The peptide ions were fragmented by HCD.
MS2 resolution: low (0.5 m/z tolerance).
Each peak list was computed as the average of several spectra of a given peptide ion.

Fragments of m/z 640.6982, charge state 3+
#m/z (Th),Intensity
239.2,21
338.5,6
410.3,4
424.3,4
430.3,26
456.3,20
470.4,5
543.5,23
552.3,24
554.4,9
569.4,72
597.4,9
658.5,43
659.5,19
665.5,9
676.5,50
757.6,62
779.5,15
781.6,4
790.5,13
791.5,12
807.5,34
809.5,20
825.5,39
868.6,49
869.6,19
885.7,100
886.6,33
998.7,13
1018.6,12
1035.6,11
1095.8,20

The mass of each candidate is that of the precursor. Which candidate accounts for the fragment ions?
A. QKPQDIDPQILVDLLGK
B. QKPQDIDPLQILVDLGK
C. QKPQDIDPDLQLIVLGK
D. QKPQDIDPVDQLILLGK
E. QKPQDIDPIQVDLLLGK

QKPQDIDPIQVDLLLGK, candidate E. Match counts for b and y ions: 6 for A, 7 for B, 4 for C, 6 for D and 10 for E.

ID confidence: confident, 99%
Peak labels:
y4	430.3
y5	543.5
y6	658.5
y7	757.6
y8	885.7
y9	998.7
y10	1095.8
b5	597.4
b7	825.5
b9	1035.6
y8-NH3	868.6
b2-H2O	239.2
b7-H2O	807.5
b9-NH3	1018.6
a5	569.4
y6 13C	659.5
y8-NH3 13C	869.6
y8 13C	886.6